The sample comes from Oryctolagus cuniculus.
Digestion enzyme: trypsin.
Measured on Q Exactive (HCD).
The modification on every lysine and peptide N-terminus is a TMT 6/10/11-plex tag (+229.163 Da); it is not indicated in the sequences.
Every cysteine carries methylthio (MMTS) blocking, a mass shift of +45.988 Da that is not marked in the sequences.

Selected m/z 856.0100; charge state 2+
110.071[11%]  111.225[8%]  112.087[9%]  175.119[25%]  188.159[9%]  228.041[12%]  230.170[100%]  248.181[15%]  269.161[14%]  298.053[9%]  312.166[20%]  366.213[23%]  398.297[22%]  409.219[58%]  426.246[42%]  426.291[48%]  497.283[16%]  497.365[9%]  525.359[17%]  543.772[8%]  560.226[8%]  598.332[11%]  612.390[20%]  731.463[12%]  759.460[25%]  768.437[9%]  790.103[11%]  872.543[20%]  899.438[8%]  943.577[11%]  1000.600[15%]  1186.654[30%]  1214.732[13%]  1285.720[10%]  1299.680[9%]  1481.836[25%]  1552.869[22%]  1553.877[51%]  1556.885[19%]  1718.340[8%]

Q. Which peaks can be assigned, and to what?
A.
m/z 230.170: intact tag
m/z 409.219: y4-NH3
m/z 426.291: b2
m/z 426.246: y4
m/z 1186.654: y12
m/z 759.460: b5
m/z 175.119: y1
m/z 398.297: a2
m/z 872.543: b6
m/z 612.390: b4
m/z 312.166: y3-NH3
m/z 525.359: b3
m/z 497.283: y5
m/z 1000.600: b8
m/z 1214.732: b10
m/z 731.463: a5
m/z 943.577: b7
m/z 598.332: y6
m/z 1285.720: y13
m/z 112.087: immonium R-NH3
m/z 768.437: y8
m/z 497.365: a3

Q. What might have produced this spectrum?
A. PVVSFIAGLTAPPGR (99%)

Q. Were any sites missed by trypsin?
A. It has none.

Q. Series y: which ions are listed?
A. y1, y4, y5, y6, y8, y12 and y13.

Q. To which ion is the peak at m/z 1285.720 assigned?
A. At m/z 1285.720: y13, corresponding to the last 13 residues (VSFIAGLTAPPGR), charge 1+.